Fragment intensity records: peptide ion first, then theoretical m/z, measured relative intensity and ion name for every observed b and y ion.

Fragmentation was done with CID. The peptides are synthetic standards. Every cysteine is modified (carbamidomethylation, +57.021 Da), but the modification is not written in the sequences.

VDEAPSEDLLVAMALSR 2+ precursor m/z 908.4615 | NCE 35
262.151 40 y2
344.145 90 b3
375.235 100 y3
415.182 230 b4
430.755 20 y8(2+)
446.272 270 y4
487.297 30 y9(2+)
512.235 40 b5
544.810 20 y10(2+)
577.313 440 y5
599.267 30 b6
609.332 20 y11(2+)
648.350 999 y6
701.374 599 y13(2+)
728.310 150 b7
736.893 180 y14(2+)
747.418 490 y7
801.414 120 y15(2+)
843.337 190 b8
858.927 110 y16(2+)
860.502 250 y8
956.421 90 b9
973.586 130 y9
1069.505 180 b10
1088.613 220 y10
1168.573 340 b11
1217.656 70 y11
1239.610 160 b12
1304.688 80 y12
1370.651 110 b13
1401.741 989 y13
1441.688 70 b14
1472.778 70 y14
1554.772 90 b15
1641.804 30 b16

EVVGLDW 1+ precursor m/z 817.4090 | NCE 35
320.124 210 y2
328.187 110 b3
385.208 749 b4
433.208 70 y3
490.230 300 y4
498.292 589 b5
589.298 999 y5
613.319 709 b6
688.366 30 y6

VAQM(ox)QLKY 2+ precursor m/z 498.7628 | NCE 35
171.113 80 b2
182.081 170 y1
276.163 20 y4(2+)
299.171 60 b3
310.176 430 y2
408.226 260 b7(2+)
413.710 360 y6(2+)
423.260 110 y3
446.207 140 b4
449.229 190 y7(2+)
551.319 70 y4
574.265 90 b5
687.349 999 b6
698.354 180 y5
815.444 440 b7
826.413 330 y6
897.450 110 y7

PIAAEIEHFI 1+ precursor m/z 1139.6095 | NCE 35
416.229 20 y3
482.261 40 b5
545.272 10 y4
595.345 50 b6
658.356 30 y5
724.388 110 b7
787.398 20 y6
858.436 40 y7
861.446 390 b8
929.473 50 y8
1008.515 999 b9
1042.557 10 y9

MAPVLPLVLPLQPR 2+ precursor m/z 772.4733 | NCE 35
272.172 20 y2
399.206 40 b4
400.230 10 y3
512.290 360 b5
513.314 60 y4
516.832 30 y9(2+)
573.374 40 y10(2+)
609.343 30 b6
610.367 300 y5
622.908 10 y11(2+)
671.434 529 y12(2+)
706.953 30 y13(2+)
722.427 50 b7
723.451 180 y6
821.495 130 b8
822.520 90 y7
934.579 250 b9
935.604 80 y8
1031.632 10 b10
1032.656 999 y9
1144.716 10 b11
1145.740 60 y10
1272.775 30 b12

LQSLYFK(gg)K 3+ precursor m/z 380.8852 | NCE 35
147.113 30 y1
242.150 250 b2
268.663 120 y3(2+)
329.182 30 b3
350.195 90 y4(2+)
389.251 180 y2
406.737 40 y5(2+)
442.266 180 b4
450.253 679 y6(2+)
497.771 20 b7(2+)
514.282 999 y7(2+)
536.319 370 y3
605.329 80 b5
699.382 220 y4

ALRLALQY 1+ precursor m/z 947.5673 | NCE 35
310.140 10 y2
341.230 190 b3
423.224 20 y3
454.314 70 b4
494.261 20 y4
525.351 90 b5
607.345 40 y5
638.435 220 b6
763.446 120 y6
766.493 999 b7
876.530 20 y7

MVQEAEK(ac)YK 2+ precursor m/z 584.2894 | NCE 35
231.116 200 b2
310.176 140 y2
340.684 20 y5(2+)
359.175 230 b3
469.235 999 y7(2+)
480.282 240 y3
488.217 160 b4
518.769 120 y8(2+)
559.254 200 b5
609.324 390 y4
680.361 410 y5
688.297 110 b6
809.404 669 y6
858.403 120 b7
937.463 899 y7
1021.466 190 b8
1036.531 60 y8

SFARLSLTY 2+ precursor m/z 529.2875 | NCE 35
182.081 400 y1
235.108 120 b2
283.129 519 y2
396.213 120 y3
438.751 519 b8(2+)
462.246 80 b4
483.245 160 y4
575.330 200 b5
596.329 40 y5
662.362 280 b6
752.430 40 y6
775.446 719 b7
823.467 240 y7
876.494 999 b8

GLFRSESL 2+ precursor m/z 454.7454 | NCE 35
132.102 90 y1
171.113 200 b2
219.134 589 y2
281.161 20 b5(2+)
296.158 20 y5(2+)
318.181 90 b3
345.682 30 b6(2+)
348.177 30 y3
369.693 230 y6(2+)
389.198 400 b7(2+)
426.235 150 y7(2+)
435.209 310 y4
474.282 150 b4
561.314 50 b5
591.310 210 y5
690.357 889 b6
738.378 999 y6
777.389 719 b7

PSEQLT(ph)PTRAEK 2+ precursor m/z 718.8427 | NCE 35
314.135 10 b3
442.193 10 b4
503.294 20 y4
555.277 30 b5
645.790 10 b11(2+)
670.316 999 y11(2+)
701.394 180 y6
882.408 20 y7

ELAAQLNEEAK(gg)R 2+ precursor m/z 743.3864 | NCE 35
243.134 60 b2
314.171 120 b3
385.208 90 b4
417.257 260 y2
430.715 50 y6(2+)
487.257 40 y7(2+)
488.294 350 y3
513.267 130 b5
551.286 100 y8(2+)
586.805 579 y9(2+)
617.337 330 y4
622.323 579 y10(2+)
626.351 180 b6
656.331 60 b11(2+)
678.865 340 y11(2+)
746.379 30 y5
860.422 999 y6
869.436 100 b8
973.506 689 y7
998.479 70 b9
1069.516 50 b10
1101.565 370 y8
1172.602 180 y9
1243.639 40 y10
1311.654 160 b11
1356.723 30 y11